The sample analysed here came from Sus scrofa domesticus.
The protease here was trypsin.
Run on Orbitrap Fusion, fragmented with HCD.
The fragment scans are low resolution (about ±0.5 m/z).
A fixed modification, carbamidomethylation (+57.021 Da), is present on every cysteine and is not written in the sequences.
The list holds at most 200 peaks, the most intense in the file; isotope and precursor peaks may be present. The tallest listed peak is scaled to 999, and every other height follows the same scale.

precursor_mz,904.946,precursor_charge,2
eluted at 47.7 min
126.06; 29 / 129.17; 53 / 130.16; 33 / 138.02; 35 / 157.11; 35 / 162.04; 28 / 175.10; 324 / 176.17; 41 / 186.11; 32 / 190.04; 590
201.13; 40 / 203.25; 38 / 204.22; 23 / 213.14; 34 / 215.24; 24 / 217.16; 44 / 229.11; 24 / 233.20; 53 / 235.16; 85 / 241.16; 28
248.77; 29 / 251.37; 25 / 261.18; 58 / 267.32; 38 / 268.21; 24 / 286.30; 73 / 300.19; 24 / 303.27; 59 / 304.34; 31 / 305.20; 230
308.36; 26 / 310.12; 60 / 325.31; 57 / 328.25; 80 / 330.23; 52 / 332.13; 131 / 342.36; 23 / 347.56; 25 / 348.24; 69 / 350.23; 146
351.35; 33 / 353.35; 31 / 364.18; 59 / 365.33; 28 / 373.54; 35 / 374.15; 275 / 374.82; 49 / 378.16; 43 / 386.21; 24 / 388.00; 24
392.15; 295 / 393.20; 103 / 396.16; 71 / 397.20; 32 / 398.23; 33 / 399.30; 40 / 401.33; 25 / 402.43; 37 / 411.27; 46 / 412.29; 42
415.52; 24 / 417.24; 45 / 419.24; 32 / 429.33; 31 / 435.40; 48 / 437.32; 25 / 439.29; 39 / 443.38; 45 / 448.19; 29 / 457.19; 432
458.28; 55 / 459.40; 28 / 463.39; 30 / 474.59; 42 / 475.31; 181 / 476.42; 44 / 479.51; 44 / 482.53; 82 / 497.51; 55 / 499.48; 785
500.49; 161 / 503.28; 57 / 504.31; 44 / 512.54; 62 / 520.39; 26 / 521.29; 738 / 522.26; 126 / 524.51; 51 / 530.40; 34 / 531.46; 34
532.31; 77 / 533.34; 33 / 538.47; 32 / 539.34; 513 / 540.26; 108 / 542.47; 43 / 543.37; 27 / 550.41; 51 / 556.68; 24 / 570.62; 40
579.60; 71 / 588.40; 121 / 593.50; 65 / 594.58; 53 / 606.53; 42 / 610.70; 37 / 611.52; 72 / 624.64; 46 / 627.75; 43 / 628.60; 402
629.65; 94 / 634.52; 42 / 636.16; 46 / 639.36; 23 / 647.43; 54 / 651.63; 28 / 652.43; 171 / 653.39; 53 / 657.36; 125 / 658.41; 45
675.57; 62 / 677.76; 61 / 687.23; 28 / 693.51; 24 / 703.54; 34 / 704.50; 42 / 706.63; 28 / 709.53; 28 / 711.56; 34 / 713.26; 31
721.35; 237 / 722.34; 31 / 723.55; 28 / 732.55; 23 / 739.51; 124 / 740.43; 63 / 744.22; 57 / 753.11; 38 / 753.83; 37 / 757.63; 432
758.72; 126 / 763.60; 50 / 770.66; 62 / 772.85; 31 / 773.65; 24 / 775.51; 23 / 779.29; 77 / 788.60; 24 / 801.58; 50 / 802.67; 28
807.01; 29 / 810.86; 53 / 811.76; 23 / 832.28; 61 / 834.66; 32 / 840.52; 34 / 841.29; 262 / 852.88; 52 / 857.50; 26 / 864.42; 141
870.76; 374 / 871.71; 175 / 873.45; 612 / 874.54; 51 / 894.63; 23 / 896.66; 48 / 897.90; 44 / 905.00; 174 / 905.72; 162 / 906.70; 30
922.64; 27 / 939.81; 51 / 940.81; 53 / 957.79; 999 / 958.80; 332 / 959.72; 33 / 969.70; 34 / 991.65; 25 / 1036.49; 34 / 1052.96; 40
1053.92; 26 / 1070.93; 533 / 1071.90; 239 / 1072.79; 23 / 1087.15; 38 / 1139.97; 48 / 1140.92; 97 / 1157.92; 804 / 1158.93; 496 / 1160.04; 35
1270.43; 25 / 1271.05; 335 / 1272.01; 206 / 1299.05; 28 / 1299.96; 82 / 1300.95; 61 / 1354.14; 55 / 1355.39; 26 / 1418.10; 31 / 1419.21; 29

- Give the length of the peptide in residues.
  The peptide has 15 residues.

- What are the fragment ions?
  - y1, 175.10
- b1, 190.04
- b2, 305.20
- b3-H2O, 374.15
- b3, 392.15
- b3 isotope, 393.20
- y3, 402.43
- y4-NH3, 482.53
- y4, 499.48
- y4 isotope, 500.49
- b4-H2O, 521.29
- b4-H2O isotope, 522.26
- b4, 539.34
- b4 isotope, 540.26
- y5, 628.60
- y5 isotope, 629.65
- b5-H2O, 634.52
- b5, 652.43
- b5 isotope, 653.39
- b6-H2O, 721.35
- b6-H2O isotope, 722.34
- b6, 739.51
- b6 isotope, 740.43
- y6, 757.63
- y6 isotope, 758.72
- y7, 870.76
- y7 isotope, 871.71
- y8, 957.79
- y8 isotope, 958.80
- y9, 1070.93
- y9 isotope, 1071.90
- y10-NH3, 1140.92
- y10, 1157.92
- y10 isotope, 1158.93
- y11, 1271.05
- y11 isotope, 1272.01

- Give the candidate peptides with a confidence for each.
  {"(+42.01)-M(+15.99)DSM(+15.99)LSLSLEEPVKR": 0.99}

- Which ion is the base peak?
  The m/z 957.79 peak is y8, meaning the last 8 residues (SLEEPVKR), charge 1+.